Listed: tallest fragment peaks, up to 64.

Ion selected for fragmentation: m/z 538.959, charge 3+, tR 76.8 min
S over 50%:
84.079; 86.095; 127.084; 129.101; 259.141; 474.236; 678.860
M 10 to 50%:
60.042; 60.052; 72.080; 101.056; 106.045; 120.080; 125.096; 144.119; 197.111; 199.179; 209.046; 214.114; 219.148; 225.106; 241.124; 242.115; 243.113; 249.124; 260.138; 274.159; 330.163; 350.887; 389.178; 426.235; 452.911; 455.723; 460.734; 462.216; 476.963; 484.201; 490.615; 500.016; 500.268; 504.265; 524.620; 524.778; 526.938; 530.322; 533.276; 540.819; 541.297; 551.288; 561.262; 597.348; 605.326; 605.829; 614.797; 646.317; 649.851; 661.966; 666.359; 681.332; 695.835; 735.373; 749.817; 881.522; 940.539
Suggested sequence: unidentified
Measured neutral mass: 1613.855 Da

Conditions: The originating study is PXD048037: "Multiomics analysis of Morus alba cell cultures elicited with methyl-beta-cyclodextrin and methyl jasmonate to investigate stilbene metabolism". In terms of species, the sample is from Morus alba. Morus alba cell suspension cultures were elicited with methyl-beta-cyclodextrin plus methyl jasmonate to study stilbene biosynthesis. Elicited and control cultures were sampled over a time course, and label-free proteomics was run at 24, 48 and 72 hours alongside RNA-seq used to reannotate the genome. Sample conditions: material: suspension culture cells; extract: total protein, phenol extraction, tryptic digest. Enzyme used for proteolysis: trypsin. The instrument in this experiment was 6550 iFunnel Q-TOF LC/MS; ions were fragmented by CID.